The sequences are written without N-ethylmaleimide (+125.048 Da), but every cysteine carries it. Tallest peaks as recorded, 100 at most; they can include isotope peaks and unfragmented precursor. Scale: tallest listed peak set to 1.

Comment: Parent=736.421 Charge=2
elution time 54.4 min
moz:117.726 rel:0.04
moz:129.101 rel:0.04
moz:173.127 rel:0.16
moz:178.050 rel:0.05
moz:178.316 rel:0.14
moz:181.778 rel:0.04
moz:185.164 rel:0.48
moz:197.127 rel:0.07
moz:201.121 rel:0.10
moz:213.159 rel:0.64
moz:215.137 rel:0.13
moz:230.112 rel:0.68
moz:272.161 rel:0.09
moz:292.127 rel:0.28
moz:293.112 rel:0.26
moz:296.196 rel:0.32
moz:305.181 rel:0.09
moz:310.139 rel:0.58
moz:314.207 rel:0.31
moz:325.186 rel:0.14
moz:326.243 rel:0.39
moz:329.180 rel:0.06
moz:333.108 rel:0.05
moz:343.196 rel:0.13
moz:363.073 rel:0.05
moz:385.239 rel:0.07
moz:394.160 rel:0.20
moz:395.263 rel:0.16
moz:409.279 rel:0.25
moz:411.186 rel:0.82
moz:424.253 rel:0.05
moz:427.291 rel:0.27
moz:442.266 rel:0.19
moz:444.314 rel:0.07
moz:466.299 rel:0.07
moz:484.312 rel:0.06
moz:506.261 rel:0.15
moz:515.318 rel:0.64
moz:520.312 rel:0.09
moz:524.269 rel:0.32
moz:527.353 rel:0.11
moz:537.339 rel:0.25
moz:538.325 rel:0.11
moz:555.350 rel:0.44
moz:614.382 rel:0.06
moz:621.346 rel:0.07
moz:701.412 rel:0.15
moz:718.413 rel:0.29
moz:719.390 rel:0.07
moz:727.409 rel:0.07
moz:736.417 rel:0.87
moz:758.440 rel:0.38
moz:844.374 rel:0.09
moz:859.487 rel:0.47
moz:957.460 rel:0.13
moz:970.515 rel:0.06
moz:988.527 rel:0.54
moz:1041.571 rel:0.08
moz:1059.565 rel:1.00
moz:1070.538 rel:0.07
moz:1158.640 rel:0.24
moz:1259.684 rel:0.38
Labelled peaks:
* 1059.565 = y_11
* 736.417 = p^2
* 213.159 = b_2
* 515.318 = y_5
* 988.527 = y_10
* 185.164 = a_2
* 859.487 = y_9
* 1259.684 = y_13
* 758.440 = y_8
* 296.196 = b_3-H2O
* 314.207 = b_3
* 1158.640 = y_12
* 395.263 = b_4-H2O
* 701.412 = y_7
* 215.137 = int(IT)
* 201.121 = y_2-NH3
* 272.161 = int(TVA)
* 305.181 = y_3
* 197.127 = int(VP)
* 727.409 = p-H2O^2
* 466.299 = b_5-H2O
* 484.312 = b_5
* 614.382 = y_6
* 970.515 = y_10-H2O
* 129.101 = y_1-H2O
Call: VITVAETGSVPLSAK
Estimated confidence: 99%
Modifications: none
Chemical formula: C65H114N16O22
Share of listed intensity explained: 51%
Backbone bonds with an ion: 10 of 14
Order not shown by the fragments: V1-I2, P11-L12, S13-K15

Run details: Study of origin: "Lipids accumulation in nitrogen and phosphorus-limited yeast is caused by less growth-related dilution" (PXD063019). Species in the dataset: Yarrowia lipolytica and Rhodotorula toruloides. Recorded for this sample: strain: IFO0880; material: cells; method: label-free data-dependent acquisition, Orbitrap Fusion Lumos. Peptides were produced with trypsin as the protease. Fragmentation technique: HCD.